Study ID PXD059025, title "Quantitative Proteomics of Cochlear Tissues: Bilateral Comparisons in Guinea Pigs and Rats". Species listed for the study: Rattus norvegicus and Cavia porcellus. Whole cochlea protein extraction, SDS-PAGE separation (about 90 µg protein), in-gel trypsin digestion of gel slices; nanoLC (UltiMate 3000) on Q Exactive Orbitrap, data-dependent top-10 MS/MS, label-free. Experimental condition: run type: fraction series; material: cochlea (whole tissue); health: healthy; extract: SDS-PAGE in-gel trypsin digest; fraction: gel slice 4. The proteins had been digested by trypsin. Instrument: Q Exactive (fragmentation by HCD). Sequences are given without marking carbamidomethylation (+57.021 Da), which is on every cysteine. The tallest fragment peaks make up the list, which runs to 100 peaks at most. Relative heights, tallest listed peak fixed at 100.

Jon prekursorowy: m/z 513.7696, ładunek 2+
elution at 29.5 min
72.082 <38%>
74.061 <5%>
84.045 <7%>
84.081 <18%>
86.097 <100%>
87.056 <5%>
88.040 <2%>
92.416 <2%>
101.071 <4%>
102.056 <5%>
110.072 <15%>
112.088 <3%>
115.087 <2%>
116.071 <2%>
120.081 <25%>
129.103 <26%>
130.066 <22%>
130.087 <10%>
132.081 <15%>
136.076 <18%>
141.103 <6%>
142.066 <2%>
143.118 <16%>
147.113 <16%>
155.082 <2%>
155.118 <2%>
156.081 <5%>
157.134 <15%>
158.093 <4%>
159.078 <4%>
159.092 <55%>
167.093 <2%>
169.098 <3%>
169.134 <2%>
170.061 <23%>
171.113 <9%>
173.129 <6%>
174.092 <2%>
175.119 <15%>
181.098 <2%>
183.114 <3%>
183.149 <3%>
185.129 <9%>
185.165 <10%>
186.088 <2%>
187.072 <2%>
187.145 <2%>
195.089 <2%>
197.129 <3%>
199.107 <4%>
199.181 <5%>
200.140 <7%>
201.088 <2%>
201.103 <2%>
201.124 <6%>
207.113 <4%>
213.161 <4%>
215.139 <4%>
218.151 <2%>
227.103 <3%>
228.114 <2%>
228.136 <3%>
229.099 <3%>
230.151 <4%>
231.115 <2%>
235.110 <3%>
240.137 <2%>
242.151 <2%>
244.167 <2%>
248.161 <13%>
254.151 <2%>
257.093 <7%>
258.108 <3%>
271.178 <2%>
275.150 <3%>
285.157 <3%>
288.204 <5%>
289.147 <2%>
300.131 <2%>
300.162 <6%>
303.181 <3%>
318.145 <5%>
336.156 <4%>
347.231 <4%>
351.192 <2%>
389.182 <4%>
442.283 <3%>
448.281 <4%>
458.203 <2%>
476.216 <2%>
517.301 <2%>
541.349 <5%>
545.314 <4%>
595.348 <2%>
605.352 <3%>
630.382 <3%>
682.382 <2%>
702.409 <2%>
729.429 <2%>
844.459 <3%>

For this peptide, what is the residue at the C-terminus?
Lysine, i.e. K.

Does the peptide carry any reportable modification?
The answer is no.

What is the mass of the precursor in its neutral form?
In daltons, 1025.525, from (m/z − 1.00728) × 2.

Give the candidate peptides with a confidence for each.
WSASFTVTK
Estimated probability: 0.99

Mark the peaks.
159.092	imm W
72.082	imm V
129.103	y1-H2O
120.081	imm F
84.081	imm K-NH3
147.113	y1
248.161	y2
130.087	y1-NH3
318.145	int SFT-H2O
74.061	imm T
448.281	y4
336.156	int SFT
230.151	y2-H2O
347.231	y3
595.348	y5
682.382	y6

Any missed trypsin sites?
Missed cleavages: none.

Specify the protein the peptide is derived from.
Cochlin (COCH, P84552, Cavia porcellus), residues 117 to 125.